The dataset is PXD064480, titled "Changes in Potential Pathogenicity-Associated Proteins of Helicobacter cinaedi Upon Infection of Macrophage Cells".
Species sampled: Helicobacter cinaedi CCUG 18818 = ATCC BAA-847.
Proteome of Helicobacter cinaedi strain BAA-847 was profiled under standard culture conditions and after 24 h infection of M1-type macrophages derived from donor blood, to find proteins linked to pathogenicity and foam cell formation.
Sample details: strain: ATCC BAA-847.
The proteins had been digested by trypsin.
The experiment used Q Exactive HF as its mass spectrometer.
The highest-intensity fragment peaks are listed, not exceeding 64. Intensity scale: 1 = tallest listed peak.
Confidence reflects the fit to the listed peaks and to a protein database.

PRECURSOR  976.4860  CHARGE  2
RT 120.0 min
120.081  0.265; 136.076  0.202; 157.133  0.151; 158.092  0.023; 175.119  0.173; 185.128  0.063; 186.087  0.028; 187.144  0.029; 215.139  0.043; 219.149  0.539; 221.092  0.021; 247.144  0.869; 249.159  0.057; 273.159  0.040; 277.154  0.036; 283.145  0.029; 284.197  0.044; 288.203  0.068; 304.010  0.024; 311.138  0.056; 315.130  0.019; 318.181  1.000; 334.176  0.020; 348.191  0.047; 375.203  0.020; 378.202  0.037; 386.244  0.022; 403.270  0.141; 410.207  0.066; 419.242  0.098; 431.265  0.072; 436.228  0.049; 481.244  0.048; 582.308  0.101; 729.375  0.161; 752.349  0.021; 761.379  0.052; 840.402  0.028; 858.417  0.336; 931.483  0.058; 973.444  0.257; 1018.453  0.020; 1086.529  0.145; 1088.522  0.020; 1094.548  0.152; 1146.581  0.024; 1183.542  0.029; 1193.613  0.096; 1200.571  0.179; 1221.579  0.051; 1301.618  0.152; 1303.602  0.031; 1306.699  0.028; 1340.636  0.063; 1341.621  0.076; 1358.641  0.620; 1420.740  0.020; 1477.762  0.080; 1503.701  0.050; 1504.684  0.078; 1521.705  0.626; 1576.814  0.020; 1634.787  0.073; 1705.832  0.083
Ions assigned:
175.119  y1 +R
288.203  y2 +I
419.242  y3 +M
582.308  y4 +Y
729.375  y5 +F
858.417  y6 +E
973.444  y7 +D
1086.529  y8 +L
1200.571  y9 +N
1301.618  y10 +T
1358.641  y11 +G
1521.705  y12 +Y
1634.787  y13 +I
1705.832  y14 +A
247.144  b2 +FV
318.181  b3 +A
431.265  b4 +I
1094.548  b10
158.092  y1-NH3
840.402  y6-H2O
1183.542  y9-NH3
1340.636  y11-H2O
1341.621  y11-NH3
1503.701  y12-H2O
1504.684  y12-NH3
752.349  y12-H2O++
219.149  a2
403.270  a4
157.133  int(AI-CO)
185.128  int(AI)
221.092  int(YG)
249.159  int(IY-CO)
277.154  int(IY)
283.145  int(FY-CO)
284.197  int(VAI)
311.138  int(FY)
334.176  int(IYG)
348.191  int(AIY)
120.081  imm F
136.076  imm Y
Sequence: FVAIYGTNLDEFYMIR
Certainty: 99%
Alternative assignments: nothing close
Elemental formula: C92H134N20O25S | Calculated monoisotopic mass: 1950.9550 Da | Precursor error: +1.3 ppm | Explained intensity: 89% | Bond coverage: 14 of 15 | Source protein: Polyphosphate kinase (ppk, A0AAI8MNP2) | Residues: 40-55 | Observed mass: 1950.957 Da | Order not shown by the fragments: F1-V2